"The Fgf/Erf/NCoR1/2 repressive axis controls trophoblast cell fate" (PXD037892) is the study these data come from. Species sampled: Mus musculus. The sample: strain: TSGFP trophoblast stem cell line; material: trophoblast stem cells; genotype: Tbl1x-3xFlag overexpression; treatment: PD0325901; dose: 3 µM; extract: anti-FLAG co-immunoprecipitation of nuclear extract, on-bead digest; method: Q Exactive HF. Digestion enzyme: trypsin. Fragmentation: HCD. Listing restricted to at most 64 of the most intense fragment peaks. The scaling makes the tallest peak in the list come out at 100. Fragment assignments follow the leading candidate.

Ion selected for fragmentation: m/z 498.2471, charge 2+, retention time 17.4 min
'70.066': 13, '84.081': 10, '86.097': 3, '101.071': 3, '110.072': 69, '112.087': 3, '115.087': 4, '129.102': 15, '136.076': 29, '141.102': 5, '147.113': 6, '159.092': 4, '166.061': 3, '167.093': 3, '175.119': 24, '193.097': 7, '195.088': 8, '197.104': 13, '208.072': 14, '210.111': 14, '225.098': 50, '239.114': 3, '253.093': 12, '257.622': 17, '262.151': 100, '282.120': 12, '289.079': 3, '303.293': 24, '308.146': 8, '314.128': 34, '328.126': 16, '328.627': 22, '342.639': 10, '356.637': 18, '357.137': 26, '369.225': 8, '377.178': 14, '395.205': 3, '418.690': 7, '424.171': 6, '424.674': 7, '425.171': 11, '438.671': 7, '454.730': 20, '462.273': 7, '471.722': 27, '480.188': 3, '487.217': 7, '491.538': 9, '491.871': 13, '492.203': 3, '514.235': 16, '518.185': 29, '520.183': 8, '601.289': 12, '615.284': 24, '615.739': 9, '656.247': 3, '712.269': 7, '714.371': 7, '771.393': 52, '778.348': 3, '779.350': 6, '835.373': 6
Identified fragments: y1 (175.119), y5 (601.289), y6 (714.371), y7 (771.393), y8²⁺ (454.730), b2 (225.098), b3 (282.120), b4 (395.205), a2 (197.104), imm. L/I (86.097), imm. H (110.072), imm. R-NH3 (112.087)
Likeliest peptide: SHGLSMAHR
Confidence: very strong, 99%
Mods: none
Elemental formula: C40H66N16O12S
Mass error: +3.0 ppm
Explained intensity: 29%
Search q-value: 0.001
Measured neutral mass: 994.480 Da
Residues whose order the peaks leave open: S5-H8